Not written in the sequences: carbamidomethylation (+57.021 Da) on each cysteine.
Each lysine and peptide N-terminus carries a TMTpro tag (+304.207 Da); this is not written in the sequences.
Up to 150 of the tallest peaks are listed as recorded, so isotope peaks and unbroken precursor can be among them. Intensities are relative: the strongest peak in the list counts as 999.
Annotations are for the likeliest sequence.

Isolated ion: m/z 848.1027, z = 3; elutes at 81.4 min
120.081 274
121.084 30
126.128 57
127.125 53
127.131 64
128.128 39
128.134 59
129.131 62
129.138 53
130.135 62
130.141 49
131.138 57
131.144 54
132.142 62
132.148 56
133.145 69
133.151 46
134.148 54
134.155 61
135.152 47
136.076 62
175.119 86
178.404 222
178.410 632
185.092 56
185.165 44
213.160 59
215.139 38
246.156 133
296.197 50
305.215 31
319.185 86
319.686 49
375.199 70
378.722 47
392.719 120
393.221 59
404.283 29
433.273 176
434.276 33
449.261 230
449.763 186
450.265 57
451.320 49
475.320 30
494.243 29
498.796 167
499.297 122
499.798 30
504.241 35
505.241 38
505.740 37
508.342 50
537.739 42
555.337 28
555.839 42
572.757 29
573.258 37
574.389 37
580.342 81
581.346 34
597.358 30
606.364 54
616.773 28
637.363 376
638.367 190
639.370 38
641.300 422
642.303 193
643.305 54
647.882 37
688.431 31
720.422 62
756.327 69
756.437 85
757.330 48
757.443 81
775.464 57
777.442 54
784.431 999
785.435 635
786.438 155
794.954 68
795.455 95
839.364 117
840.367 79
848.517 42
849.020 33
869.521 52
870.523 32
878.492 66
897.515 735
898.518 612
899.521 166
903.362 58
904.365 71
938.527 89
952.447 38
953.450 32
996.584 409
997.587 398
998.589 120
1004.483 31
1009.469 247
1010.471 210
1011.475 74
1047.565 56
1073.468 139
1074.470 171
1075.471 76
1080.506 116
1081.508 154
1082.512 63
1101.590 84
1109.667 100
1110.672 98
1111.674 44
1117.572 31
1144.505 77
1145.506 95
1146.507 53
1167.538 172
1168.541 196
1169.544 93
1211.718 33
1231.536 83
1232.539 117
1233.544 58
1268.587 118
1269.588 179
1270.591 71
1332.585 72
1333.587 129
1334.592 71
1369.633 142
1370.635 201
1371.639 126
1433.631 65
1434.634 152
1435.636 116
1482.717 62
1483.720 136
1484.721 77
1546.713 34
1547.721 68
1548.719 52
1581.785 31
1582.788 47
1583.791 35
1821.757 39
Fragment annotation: immonium F (120.081), immonium F isotope (121.084), reporter (126.128), reporter (127.125), reporter (127.131), reporter (128.128), reporter (128.134), reporter (129.131), reporter (129.138), reporter (130.135), reporter (130.141), reporter (131.138), reporter (131.144), reporter (132.142), reporter (132.148), reporter (133.145), reporter (133.151), reporter (134.148), reporter (134.155), reporter (135.152), y1 (175.119), int. IV-CO (185.165), int. IV (213.160), int. LT (215.139), y2 (246.156), whole tag (305.215), y3 (375.199), b1 (433.273), b1 isotope (434.276), y4 (504.241), y10^2 (572.757), y10^2 isotope (573.258), b2 (580.342), b2 isotope (581.346), b3 (637.363), b3 isotope (638.367), b3 2nd isotope (639.370), y5 (641.300), y5 isotope (642.303), y5 2nd isotope (643.305), y6 (756.327), a4 (756.437), y6 isotope (757.330), a4 isotope (757.443), b4 (784.431), b4 isotope (785.435), b4 2nd isotope (786.438), y7-CH4SO (839.364), y7-CH4SO isotope (840.367), a5 (869.521), a5 isotope (870.523), b5 (897.515), b5 isotope (898.518), b5 2nd isotope (899.521), y7 (903.362), y8-CH4SO (952.447), y8-CH4SO isotope (953.450), b6 (996.584), b6 isotope (997.587), b6 2nd isotope (998.589), y9-CH4SO (1009.469), y9-CH4SO isotope (1010.471), y9-CH4SO 2nd isotope (1011.475), y9 (1073.468), y9 isotope (1074.470), y9 2nd isotope (1075.471), y10-CH4SO (1080.506), y10-CH4SO isotope (1081.508), y10-CH4SO 2nd isotope (1082.512), b7 (1109.667), b7 isotope (1110.672), b7 2nd isotope (1111.674), y10 (1144.505), y10 isotope (1145.506), y10 2nd isotope (1146.507), y11-CH4SO (1167.538), y11-CH4SO isotope (1168.541), y11-CH4SO 2nd isotope (1169.544), y11 (1231.536), y11 isotope (1232.539), y11 2nd isotope (1233.544), y12-CH4SO (1268.587), y12-CH4SO isotope (1269.588), y12-CH4SO 2nd isotope (1270.591), y12 (1332.585), y13-CH4SO (1369.633), y13-CH4SO isotope (1370.635), y13-CH4SO 2nd isotope (1371.639), y13 (1433.631), y14-CH4SO (1482.717), y14 (1546.713), y15-CH4SO (1581.785), y15-CH4SO isotope (1582.788), y15-CH4SO 2nd isotope (1583.791)
Candidate sequences: {"QFGFIVLTTSAGIM(+15.99)DHEEAR": 0.99}
PTMs: oxidation on M14
Matched intensity: 73%
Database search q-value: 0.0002
Taxon: Homo sapiens
Precursor neutral mass: 2541.286 Da
Order taken from the database: G12-I13

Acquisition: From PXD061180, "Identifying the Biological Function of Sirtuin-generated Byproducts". This sample is of Homo sapiens origin. Sample details: strain: HCT116; material: cell lysate; extract: soluble fraction after 48-58 °C heat gradient; multiplexed treatments: water control, O-acetyl-ADP-ribose, ADP-ribose, nicotinamide, NAD, AMP (1 mM each). The sample was digested using trypsin. Peptides were fragmented with HCD and the spectra were recorded on Orbitrap Fusion Lumos.